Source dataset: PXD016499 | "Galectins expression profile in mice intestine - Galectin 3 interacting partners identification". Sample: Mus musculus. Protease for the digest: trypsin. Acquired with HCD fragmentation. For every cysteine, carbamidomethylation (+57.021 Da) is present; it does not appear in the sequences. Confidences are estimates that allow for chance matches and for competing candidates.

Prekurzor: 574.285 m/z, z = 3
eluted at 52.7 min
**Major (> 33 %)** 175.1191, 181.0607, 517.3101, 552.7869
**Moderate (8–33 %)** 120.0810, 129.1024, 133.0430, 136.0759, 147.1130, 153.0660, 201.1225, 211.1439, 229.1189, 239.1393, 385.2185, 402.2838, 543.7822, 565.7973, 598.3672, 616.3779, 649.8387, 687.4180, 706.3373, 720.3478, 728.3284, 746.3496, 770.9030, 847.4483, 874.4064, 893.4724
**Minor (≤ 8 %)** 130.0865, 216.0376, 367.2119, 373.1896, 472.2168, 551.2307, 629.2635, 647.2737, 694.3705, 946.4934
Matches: unidentified
Measured neutral mass: 1719.833 Da